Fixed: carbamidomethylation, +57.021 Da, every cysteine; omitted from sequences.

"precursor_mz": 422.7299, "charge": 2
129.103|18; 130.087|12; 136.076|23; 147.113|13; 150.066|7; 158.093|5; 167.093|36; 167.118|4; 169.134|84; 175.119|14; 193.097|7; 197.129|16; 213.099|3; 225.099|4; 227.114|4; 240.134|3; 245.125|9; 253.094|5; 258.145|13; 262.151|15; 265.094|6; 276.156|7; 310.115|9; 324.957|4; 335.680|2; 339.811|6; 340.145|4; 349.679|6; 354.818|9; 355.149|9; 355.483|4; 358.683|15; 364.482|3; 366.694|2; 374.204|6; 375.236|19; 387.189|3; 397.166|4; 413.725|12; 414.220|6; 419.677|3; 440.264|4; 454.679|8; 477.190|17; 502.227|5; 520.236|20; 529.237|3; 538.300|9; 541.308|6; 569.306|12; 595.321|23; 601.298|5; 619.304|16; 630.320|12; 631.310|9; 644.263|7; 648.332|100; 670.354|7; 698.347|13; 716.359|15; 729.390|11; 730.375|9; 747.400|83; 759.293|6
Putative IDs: {"KQTENPK": "30%"}
Observed mass: 843.445 Da
Fragment annotation:
129.103|18 [y1-H2O]; 130.087|12 [y1-NH3]; 136.076|23 [unassigned]; 147.113|13 [y1]; 150.066|7 [unassigned]; 158.093|5 [unassigned]; 167.093|36 [unassigned]; 167.118|4 [unassigned]; 169.134|84 [unassigned]; 175.119|14 [unassigned]; 193.097|7 [unassigned]; 197.129|16 [unassigned]; 213.099|3 [unassigned]; 225.099|4 [unassigned]; 227.114|4 [unassigned]; 240.134|3 [b2-NH3]; 245.125|9 [unassigned]; 253.094|5 [unassigned]; 258.145|13 [unassigned]; 262.151|15 [unassigned]; 265.094|6 [unassigned]; 276.156|7 [unassigned]; 310.115|9 [unassigned]; 324.957|4 [unassigned]; 335.680|2 [unassigned]; 339.811|6 [unassigned]; 340.145|4 [unassigned]; 349.679|6 [b6(2+)]; 354.818|9 [unassigned]; 355.149|9 [unassigned]; 355.483|4 [unassigned]; 358.683|15 [y6(2+)]; 364.482|3 [unassigned]; 366.694|2 [unassigned]; 374.204|6 [unassigned]; 375.236|19 [unassigned]; 387.189|3 [unassigned]; 397.166|4 [unassigned]; 413.725|12 [p-H2O(2+)]; 414.220|6 [p-NH3(2+)]; 419.677|3 [unassigned]; 440.264|4 [unassigned]; 454.679|8 [unassigned]; 477.190|17 [unassigned]; 502.227|5 [unassigned]; 520.236|20 [unassigned]; 529.237|3 [unassigned]; 538.300|9 [unassigned]; 541.308|6 [unassigned]; 569.306|12 [unassigned]; 595.321|23 [unassigned]; 601.298|5 [b5]; 619.304|16 [unassigned]; 630.320|12 [unassigned]; 631.310|9 [unassigned]; 644.263|7 [unassigned]; 648.332|100 [unassigned]; 670.354|7 [a6]; 698.347|13 [b6]; 716.359|15 [y6]; 729.390|11 [unassigned]; 730.375|9 [unassigned]; 747.400|83 [unassigned]; 759.293|6 [unassigned]

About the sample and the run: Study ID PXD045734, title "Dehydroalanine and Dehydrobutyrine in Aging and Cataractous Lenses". The analysed material came from Homo sapiens. Conditions of this sample: material: lens fiber cells; extract: urea-insoluble fraction; lens region: cortex. Digested with trypsin. Which instrument and fragmentation? Q Exactive and HCD.